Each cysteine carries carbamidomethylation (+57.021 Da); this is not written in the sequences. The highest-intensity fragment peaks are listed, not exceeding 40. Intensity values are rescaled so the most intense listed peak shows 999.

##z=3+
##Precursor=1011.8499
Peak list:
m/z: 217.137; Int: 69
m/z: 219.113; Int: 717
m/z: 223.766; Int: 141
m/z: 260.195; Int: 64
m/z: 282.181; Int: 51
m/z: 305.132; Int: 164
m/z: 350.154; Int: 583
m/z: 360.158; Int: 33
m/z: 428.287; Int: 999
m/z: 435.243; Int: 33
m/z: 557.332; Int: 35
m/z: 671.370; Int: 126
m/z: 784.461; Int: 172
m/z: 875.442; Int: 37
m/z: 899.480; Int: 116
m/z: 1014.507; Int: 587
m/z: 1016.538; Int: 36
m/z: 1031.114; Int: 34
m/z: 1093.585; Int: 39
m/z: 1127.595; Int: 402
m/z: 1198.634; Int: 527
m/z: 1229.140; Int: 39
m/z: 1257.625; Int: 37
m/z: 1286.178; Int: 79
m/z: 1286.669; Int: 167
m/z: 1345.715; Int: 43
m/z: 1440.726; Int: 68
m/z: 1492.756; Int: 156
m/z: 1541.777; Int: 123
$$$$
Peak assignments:
  219.113 b2
  260.195 y2
  282.181 internal PAL
  350.154 b3
  360.158 internal MID
  428.287 y4
  557.332 y5
  671.370 y6
  784.461 y7
  899.480 y8
  1014.507 y9
  1093.585 y20^2
  1127.595 y10
  1198.634 y11
  1286.178 y24^2
  1286.669 y24^2 13C
  1345.715 b12
  1440.726 y14
  1492.756 b13
  1541.777 y15
First choice: AFMIDGNVLDRLFTGNAALDDLNEPALK
Confidence in the match: high
Competing matches: nothing close
Formula: C134H213N35O43S | Calculated mass: 3032.5277 Da | Precursor mass error: +0.0 ppm | Intensity explained: 90% | Bond coverage: 16 of 27 | From protein: Uncharacterized protein (NVIE_005330, A0A060HDC1) | Protein positions: 132-159 | Protein's organism: Nitrososphaera viennensis | Precursor neutral mass: 3032.528 Da

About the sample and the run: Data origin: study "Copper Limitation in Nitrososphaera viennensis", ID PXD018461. Sample from Nitrososphaera viennensis EN76. Conditions of this sample: strain: EN76; material: cells; treatment: copper limitation (TETA chelator); time: 13 days; extract: TRIzol protein extract. The protein sample was treated with trypsin for digestion. MS instrument: Q Exactive Plus. Processing: isotope clusters collapsed and converted to charge 1; other peaks left as measured.